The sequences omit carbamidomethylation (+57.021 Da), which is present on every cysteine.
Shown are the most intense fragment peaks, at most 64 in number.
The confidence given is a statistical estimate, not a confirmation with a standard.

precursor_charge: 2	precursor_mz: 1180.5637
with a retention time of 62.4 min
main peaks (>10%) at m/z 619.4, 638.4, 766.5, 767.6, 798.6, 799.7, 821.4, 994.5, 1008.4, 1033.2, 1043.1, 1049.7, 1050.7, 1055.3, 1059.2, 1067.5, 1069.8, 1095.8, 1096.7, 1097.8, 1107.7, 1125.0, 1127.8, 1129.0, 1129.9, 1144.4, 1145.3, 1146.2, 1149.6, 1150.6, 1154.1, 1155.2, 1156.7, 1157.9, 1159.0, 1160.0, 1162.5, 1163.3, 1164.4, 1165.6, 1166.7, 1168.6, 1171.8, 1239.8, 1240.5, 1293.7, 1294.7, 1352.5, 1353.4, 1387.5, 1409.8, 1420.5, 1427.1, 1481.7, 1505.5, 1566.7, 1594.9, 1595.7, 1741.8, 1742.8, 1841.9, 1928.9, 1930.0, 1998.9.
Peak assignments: y7 (619.4); y8 (766.5); y10 (1008.4); y12 (1293.7); y17 (1841.9); y18 (1928.9); y21^2 (1095.8); b11 (1067.5); b13 (1352.5); b14 (1481.7); b15 (1594.9); b16 (1741.8); b19 (1998.9); b22^2 (1107.7); parent-H2O^2 (1171.8); y12 isotope (1294.7); b13 isotope (1353.4); b15 isotope (1595.7); b16 isotope (1742.8); y18 isotope (1930.0)
Best candidate: GLFGGSGQTFDREELFGEASAGK
Match probability: 99%
Close rivals: none
Chemical formula: C103H154N28O36
Monoisotopic mass: 2359.1081 Da
Explained intensity: 31%
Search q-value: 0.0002
Protein: Syntaxin-binding protein 5-like (Stxbp5l, Q5DQR4)
Residues: 1084-1106
Species: Mus musculus
Measured neutral mass: 2359.113 Da
Order not fixed by the main ion series: G1-L2, F3-G5, G7-D11, R12-E13, G17-A19, S20-G22

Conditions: The biological source of the sample is Mus musculus. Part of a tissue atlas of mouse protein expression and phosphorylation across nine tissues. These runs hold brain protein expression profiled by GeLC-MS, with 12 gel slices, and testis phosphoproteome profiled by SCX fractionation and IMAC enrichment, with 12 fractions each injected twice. Tissue protein extracts separated by SDS-PAGE (65 µg), gel slices digested in-gel with trypsin; phosphopeptides enriched by SCX fractionation and IMAC; LC-MS/MS on LTQ-Velos-Orbitrap. Sample conditions: run type: fraction series; material: brain; extract: whole proteome, in-gel tryptic digest; fraction: 3. Digestion enzyme: trypsin. The technique used to fragment the peptides was CID. Fragment m/z values are accurate only to about 0.5.